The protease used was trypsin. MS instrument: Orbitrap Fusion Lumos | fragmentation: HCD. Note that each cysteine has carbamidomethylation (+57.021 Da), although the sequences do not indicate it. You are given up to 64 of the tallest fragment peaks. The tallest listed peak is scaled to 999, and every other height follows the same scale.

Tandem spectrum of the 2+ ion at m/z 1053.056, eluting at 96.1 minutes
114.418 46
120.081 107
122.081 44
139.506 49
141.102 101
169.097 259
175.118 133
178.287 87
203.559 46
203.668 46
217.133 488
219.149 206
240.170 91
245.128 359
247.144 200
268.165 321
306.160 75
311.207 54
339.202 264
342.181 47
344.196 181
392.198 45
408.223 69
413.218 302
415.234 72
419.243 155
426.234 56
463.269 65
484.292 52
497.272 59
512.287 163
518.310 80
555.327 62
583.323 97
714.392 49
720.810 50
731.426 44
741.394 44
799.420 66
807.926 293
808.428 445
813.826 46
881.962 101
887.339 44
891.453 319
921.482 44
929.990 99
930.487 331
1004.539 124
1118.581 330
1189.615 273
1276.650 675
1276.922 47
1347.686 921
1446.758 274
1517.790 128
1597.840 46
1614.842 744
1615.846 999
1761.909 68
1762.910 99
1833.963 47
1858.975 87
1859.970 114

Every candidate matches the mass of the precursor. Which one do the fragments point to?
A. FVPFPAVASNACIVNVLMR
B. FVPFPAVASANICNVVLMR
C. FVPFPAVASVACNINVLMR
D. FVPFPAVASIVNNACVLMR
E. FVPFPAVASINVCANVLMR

Answer: B, FVPFPAVASANICNVVLMR. Count the b and y ions that match: 18 for A, 20 for B, 16 for C, 16 for D and 16 for E.

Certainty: confident
Annotated peaks: Imm-F = 120.081, PA-CO internal = 141.102, PA internal = 169.097, y1 = 175.118, PF-CO internal = 217.133, a2 = 219.149, PF internal = 245.128, b2 = 247.144, PAV internal = 268.165, y2 = 306.160, PAVA internal = 339.202, PFP internal = 342.181, b3 = 344.196, PFPA internal = 413.218, FPAV internal = 415.234, y3 = 419.243, PAVAS internal = 426.234, PAVASA internal = 497.272, PFPAV internal = 512.287, y4 = 518.310, PFPAVA internal = 583.323, y6-NH3 = 714.392, y6 = 731.426, y15-NH3^2 = 799.420, y15^2 = 807.926, y15^2 iso1 = 808.428, y7 = 891.453, y17-NH3^2 = 921.482, y17^2 = 929.990, y8 = 1004.539, y9 = 1118.581, y10 = 1189.615, y11 = 1276.650, y12 = 1347.686, y13 = 1446.758, y14 = 1517.790, y15 = 1614.842, y15 iso1 = 1615.846, y16 = 1761.909, y16 iso1 = 1762.910, y17 = 1858.975, y17 iso1 = 1859.970